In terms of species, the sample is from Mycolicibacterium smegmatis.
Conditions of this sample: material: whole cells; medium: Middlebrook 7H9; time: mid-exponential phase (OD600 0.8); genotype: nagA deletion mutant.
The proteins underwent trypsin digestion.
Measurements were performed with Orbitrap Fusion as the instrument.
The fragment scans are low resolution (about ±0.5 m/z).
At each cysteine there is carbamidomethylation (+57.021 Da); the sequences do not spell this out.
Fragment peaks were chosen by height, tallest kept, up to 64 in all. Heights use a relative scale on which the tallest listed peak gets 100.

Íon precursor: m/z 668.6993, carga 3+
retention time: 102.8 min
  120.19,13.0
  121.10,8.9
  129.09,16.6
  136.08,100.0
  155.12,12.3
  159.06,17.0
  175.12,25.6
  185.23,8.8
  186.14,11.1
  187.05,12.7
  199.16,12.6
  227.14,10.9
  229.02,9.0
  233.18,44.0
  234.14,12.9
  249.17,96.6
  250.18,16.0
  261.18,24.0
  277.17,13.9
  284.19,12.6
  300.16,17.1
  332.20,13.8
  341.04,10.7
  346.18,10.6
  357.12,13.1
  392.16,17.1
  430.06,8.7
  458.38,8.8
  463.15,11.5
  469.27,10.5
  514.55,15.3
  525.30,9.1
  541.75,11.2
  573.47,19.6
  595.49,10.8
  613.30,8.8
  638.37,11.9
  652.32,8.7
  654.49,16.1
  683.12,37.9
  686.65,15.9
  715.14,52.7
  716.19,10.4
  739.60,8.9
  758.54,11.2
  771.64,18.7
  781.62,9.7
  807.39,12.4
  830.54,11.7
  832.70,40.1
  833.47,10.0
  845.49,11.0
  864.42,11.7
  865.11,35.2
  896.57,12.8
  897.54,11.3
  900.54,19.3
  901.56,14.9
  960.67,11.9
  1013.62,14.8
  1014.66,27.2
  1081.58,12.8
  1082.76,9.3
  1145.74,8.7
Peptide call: YIDALGPEGKDLAM[+15.9949]LLLR (0.99)
Error: -0.0 ppm | Share of listed intensity explained: 37% | Bonds covered: 9 of 17 | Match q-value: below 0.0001 | From protein: Intracellular chorismate mutase (MSMEG_5536, A0R3N5) | Measured neutral mass: 2003.076 Da
Fragment matches:
  120.19,13.0 ?
  121.10,8.9 ?
  129.09,16.6 ?
  136.08,100.0 imm Y
  155.12,12.3 ?
  159.06,17.0 ?
  175.12,25.6 y1
  185.23,8.8 ?
  186.14,11.1 ?
  187.05,12.7 ?
  199.16,12.6 ?
  227.14,10.9 ?
  229.02,9.0 ?
  233.18,44.0 ?
  234.14,12.9 ?
  249.17,96.6 a2
  250.18,16.0 ?
  261.18,24.0 ?
  277.17,13.9 b2
  284.19,12.6 ?
  300.16,17.1 ?
  332.20,13.8 ?
  341.04,10.7 ?
  346.18,10.6 ?
  357.12,13.1 ?
  392.16,17.1 b3
  430.06,8.7 ?
  458.38,8.8 ?
  463.15,11.5 b4
  469.27,10.5 ?
  514.55,15.3 ?
  525.30,9.1 ?
  541.75,11.2 ?
  573.47,19.6 y10^2
  595.49,10.8 ?
  613.30,8.8 ?
  638.37,11.9 ?
  652.32,8.7 ?
  654.49,16.1 ?
  683.12,37.9 ?
  686.65,15.9 y12^2
  715.14,52.7 y13^2
  716.19,10.4 ?
  739.60,8.9 ?
  758.54,11.2 ?
  771.64,18.7 y14^2
  781.62,9.7 ?
  807.39,12.4 y15^2
  830.54,11.7 ?
  832.70,40.1 ?
  833.47,10.0 ?
  845.49,11.0 y7
  864.42,11.7 y16^2
  865.11,35.2 ?
  896.57,12.8 ?
  897.54,11.3 ?
  900.54,19.3 ?
  901.56,14.9 ?
  960.67,11.9 y8
  1013.62,14.8 ?
  1014.66,27.2 ?
  1081.58,12.8 ?
  1082.76,9.3 ?
  1145.74,8.7 y10